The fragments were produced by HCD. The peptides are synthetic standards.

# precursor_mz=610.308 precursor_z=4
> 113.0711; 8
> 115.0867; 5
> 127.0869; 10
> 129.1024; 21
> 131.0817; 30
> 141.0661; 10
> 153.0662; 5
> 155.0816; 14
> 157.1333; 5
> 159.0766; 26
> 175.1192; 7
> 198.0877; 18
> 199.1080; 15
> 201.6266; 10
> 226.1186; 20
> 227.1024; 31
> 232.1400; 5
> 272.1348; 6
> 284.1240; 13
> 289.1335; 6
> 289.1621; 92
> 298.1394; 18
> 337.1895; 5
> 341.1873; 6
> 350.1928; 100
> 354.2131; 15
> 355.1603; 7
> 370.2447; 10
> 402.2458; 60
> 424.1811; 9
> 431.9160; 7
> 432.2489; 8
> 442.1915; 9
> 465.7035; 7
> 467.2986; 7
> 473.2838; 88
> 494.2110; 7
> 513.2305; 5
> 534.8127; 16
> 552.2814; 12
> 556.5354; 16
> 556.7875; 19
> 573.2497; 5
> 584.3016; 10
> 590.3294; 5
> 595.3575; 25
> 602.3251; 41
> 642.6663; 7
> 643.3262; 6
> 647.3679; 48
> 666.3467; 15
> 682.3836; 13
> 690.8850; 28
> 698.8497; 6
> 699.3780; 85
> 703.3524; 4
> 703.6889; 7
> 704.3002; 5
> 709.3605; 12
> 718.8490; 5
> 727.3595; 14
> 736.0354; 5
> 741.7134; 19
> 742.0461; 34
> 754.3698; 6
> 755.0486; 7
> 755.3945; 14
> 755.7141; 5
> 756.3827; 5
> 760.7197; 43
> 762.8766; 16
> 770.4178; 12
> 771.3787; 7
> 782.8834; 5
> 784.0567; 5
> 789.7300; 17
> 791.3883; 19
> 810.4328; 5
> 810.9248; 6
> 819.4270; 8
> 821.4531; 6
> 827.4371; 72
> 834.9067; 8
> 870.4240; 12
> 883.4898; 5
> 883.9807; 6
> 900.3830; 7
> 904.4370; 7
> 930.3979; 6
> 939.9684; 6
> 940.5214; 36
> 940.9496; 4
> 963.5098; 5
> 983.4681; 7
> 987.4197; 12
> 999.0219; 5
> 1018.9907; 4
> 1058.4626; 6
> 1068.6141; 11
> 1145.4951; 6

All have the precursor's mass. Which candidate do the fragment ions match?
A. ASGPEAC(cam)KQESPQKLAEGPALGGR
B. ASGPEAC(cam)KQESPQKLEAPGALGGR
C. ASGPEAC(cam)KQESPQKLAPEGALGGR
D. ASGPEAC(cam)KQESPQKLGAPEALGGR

Choice D (ASGPEAC(cam)KQESPQKLGAPEALGGR). Matched b and y ions per candidate: 32 for A, 32 for B, 32 for C and 36 for D.

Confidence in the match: 99%
Fragment assignments: 127.0869 (int. GP-CO); 131.0817 (a2); 141.0661 (b2-H2O); 155.0816 (int. GP); 159.0766 (b2); 175.1192 (y1); 198.0877 (b3-H2O); 199.1080 (int. PE-CO); 201.6266 (y4++); 226.1186 (int. PQ); 227.1024 (int. PE); 232.1400 (y2); 272.1348 (y3-NH3); 284.1240 (int. GPE); 289.1335 (int. C(cam)K); 289.1621 (y3); 298.1394 (int. PEA); 341.1873 (y7-H2O++); 350.1928 (y7++); 354.2131 (int. PQK); 355.1603 (int. GPEA); 370.2447 (int. QKL); 402.2458 (y4); 424.1811 (b5-H2O); 431.9160 (y13+++); 432.2489 (y13+++ isotope); 442.1915 (b5); 467.2986 (int. PQKL); 473.2838 (y5); 513.2305 (b6); 534.8127 (y11++); 556.5354 (y21++++); 556.7875 (y21++++ isotope); 573.2497 (b11++); 590.3294 (y12-NH3++); 595.3575 (int. PQKLGA); 602.3251 (y6); 642.6663 (y18+++); 647.3679 (y13++); 666.3467 (y19+++); 690.8850 (y14++); 699.3780 (y7); 709.3605 (y20+++); 741.7134 (y21+++); 742.0461 (y21+++ isotope); 760.7197 (y22+++); 770.4178 (y8); 789.7300 (y23+++); 810.4328 (y16-H2O++); 810.9248 (y16-NH3++); 819.4270 (y16++); 827.4371 (y9); 834.9067 (b16++); 870.4240 (b17++); 883.4898 (y17++); 940.5214 (y10); 983.4681 (b19++); 999.0219 (y19++); 1018.9907 (b20++); 1058.4626 (b10); 1068.6141 (y11); 1145.4951 (b11)